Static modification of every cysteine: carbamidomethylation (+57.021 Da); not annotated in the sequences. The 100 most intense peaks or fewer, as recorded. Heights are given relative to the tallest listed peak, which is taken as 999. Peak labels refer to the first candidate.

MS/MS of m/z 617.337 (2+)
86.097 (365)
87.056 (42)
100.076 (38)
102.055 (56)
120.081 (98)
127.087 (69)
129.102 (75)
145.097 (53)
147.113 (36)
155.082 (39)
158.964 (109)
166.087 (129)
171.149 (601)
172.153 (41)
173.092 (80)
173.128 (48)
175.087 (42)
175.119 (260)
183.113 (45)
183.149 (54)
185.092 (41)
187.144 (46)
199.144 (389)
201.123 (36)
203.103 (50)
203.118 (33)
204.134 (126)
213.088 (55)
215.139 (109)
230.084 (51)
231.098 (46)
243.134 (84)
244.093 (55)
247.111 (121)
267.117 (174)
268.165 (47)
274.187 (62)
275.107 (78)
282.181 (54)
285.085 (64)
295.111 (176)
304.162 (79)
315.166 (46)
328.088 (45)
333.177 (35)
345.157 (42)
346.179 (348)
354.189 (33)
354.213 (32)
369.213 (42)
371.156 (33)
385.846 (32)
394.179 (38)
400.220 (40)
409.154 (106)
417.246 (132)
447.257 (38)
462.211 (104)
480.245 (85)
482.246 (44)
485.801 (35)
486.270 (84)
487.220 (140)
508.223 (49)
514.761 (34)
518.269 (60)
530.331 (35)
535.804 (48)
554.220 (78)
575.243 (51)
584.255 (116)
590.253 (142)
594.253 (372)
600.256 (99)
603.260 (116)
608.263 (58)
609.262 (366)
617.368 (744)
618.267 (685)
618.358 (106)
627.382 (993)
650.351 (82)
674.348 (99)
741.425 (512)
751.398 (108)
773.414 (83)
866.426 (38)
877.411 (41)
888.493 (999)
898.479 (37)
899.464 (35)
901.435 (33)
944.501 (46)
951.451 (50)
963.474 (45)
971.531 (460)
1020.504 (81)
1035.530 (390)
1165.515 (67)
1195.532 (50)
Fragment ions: 175.119 -> y1 +R, 304.162 -> y2 +E, 417.246 -> y3 +L, 530.331 -> y4 +I, 627.382 -> y5 +P, 741.425 -> y6 +N, 888.493 -> y7 +F, 1035.530 -> y8 +M(ox), 518.269 -> y8^2, 199.144 -> b2 +VV, 346.179 -> b3 +M(ox), 400.220 -> y3-NH3, 971.531 -> y8-CH4SO, 486.270 -> y8-CH4SO^2, 282.181 -> b3-CH4SO, 171.149 -> a2, 215.139 -> internal LE-CO, 243.134 -> internal LE, 247.111 -> internal VM(ox), 267.117 -> internal M(ox)F-CO, 295.111 -> internal M(ox)F, 394.179 -> internal VM(ox)F, 409.154 -> internal M(ox)FN, 508.223 -> internal VM(ox)FN, 86.097 -> immonium L/I, 87.056 -> immonium N, 102.055 -> immonium E, 120.081 -> immonium F, 172.153 -> a2 iso1
Putative peptide: VVM(ox)FNPILER, probability 99%
Mods: oxidation on M3
Chemical formula: C56H92N14O15S
Theoretical neutral mass: 1232.6587 Da
Bond coverage: 8 of 9
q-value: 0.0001
From protein: Putative Copper resistance D domain protein (NCAV_1576, A0A2K5ASY5)
Protein's organism: Candidatus Nitrosocaldus
Precursor neutral mass: 1232.659 Da
Order taken from the database: none

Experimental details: Taxonomy: Candidatus Nitrosocaldus cavascurensis. Sample conditions: material: cell membrane fraction; medium: freshwater medium with 1 mM ammonium chloride and 1 mM pyruvate; setting: bioreactor batch culture at 68 °C, pH 7.0; extract: n-dodecyl-beta-D-maltoside solubilized membrane proteins, blue-native PAGE gel bands. Proteolysis was carried out with trypsin. For these measurements the instrument was Q Exactive HF. Where isotope peaks gave a fragment's charge, it was converted to its singly charged m/z.